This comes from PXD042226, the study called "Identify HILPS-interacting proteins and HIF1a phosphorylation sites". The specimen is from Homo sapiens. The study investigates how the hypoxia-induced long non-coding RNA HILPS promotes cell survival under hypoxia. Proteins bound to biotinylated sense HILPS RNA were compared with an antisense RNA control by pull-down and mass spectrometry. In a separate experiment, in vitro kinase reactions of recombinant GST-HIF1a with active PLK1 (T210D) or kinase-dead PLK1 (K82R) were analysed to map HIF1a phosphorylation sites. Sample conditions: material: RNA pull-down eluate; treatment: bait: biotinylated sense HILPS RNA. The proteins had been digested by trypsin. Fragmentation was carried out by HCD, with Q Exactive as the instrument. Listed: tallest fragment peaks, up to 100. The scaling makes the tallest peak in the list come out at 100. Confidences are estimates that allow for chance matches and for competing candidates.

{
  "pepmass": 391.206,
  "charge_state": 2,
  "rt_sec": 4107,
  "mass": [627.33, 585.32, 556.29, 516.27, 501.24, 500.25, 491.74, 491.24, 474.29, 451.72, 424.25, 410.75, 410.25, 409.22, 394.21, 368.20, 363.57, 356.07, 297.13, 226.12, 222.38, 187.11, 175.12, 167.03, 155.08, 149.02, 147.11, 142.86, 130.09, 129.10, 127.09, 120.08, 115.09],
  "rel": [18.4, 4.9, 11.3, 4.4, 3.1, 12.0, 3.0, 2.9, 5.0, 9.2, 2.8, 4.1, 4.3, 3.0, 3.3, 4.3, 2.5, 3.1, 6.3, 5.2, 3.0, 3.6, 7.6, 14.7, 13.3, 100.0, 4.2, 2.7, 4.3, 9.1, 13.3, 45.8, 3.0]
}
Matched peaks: y1 +R (175.12), y3 +FS (409.22), y4 +F (556.29), y5 +A (627.33), b2 +GP (155.08), b3 +A (226.12), a2 (127.09), imm(F) (120.08)
First choice: GPAFFSR (high, 95%)
Mods: none
Formula: C37H52N10O9
Calculated mass: 780.3919 Da
Matched intensity: 35%
Protein's organism: Homo sapiens
Order taken from the database: G1-P2, F5-S6